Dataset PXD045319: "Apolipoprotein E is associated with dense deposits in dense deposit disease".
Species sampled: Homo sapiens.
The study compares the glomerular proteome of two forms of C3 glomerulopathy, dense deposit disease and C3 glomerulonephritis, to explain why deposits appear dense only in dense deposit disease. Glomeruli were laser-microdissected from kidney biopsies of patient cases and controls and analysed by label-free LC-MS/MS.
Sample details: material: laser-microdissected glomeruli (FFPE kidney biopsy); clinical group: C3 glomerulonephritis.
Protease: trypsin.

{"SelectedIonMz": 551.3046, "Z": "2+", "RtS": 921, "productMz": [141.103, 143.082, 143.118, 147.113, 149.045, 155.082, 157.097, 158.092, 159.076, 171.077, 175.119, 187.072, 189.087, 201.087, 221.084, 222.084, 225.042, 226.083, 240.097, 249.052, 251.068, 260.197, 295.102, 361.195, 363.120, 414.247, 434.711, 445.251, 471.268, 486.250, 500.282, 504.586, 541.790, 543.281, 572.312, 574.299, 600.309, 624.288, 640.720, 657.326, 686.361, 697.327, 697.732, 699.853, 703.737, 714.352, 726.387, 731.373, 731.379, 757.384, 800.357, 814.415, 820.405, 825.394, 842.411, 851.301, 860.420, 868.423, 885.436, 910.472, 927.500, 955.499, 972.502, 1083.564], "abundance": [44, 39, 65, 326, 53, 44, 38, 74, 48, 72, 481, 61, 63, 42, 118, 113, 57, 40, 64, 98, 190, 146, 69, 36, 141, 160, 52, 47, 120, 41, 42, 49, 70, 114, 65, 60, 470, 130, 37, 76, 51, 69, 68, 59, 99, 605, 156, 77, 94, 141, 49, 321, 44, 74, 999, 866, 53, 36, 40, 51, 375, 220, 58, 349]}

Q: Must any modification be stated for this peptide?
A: None.

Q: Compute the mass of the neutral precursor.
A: 1100.595 Da, from (m/z − 1.00728) × 2.

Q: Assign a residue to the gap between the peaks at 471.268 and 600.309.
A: Taking the difference yields 129.041, in agreement with glutamate (E), residue mass 129.043.

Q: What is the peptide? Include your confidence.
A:
  RGSIGENQIK: very strong

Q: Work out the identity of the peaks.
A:
m/z 147.113: y1
m/z 260.197: y2
m/z 414.247: b4
m/z 471.268: b5
m/z 572.312: a6
m/z 600.309: b6
m/z 686.361: a7
m/z 697.327: b7-17
m/z 714.352: b7
m/z 814.415: a8
m/z 842.411: b8
m/z 927.500: a9
m/z 955.499: b9

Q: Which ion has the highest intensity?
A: For m/z 842.411, the assignment is b8: the first 8 residues (RGSIGENQ), charge 1+.

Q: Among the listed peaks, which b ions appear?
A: b4, b5, b6, b7, b8 and b9.

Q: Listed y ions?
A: y1 and y2.

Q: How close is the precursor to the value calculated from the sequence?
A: Calc. m/z 551.3042, error +0.7 ppm.